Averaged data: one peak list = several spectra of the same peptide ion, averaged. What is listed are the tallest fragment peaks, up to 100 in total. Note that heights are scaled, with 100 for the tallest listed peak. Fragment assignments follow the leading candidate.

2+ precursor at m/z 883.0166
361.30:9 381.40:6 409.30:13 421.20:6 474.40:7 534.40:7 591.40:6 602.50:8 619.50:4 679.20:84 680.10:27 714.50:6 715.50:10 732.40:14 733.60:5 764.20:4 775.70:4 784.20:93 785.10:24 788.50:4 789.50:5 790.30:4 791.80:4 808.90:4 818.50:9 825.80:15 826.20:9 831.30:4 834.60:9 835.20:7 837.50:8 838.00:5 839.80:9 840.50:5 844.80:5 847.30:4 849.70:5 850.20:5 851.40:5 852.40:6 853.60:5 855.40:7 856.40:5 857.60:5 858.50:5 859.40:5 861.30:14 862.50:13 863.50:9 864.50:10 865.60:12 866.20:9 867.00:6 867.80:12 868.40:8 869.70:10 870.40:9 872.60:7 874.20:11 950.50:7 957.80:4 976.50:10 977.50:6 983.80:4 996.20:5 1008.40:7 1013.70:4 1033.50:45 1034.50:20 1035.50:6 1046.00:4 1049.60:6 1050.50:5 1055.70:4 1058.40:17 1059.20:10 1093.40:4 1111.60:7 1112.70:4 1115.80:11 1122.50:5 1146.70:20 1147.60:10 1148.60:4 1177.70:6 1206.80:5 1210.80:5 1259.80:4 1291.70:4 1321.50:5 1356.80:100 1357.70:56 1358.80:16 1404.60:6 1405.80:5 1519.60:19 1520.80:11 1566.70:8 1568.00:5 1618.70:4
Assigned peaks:
361.30	y3
474.40	y4
715.50	y6
976.50	y8
1033.50	y9
1259.80	y11
1356.80	y12
679.20	y12(2+)
784.20	y14(2+)
834.60	y15(2+)
409.30	b4
619.50	b6
732.40	b7
789.50	b8
1291.70	b12
1519.60	b14
714.50	b7-H2O
591.40	a6
1146.70	y10 or b11-NH3
874.20	precursor-H2O(2+)
733.60	b7 13C
977.50	y8 13C
1034.50	y9 13C
1357.70	y12 13C
Ranked matches:
#1 PTPLPIIGNFLQIDVK [99%]
Modified residues: none; Share of listed intensity explained: 50%; Bonds covered: 11 of 15; Protein: Cytochrome P450 2C7 (Cyp2c7, P05179); Residues: 33-48; Organism: Rattus norvegicus; Residues whose order the peaks leave open: P3-L4, N9-F10, L11-Q12, V15-K16

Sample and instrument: The origin of the sample is Rattus norvegicus. These are CID spectra. The fragment scans are low resolution (about ±0.5 m/z).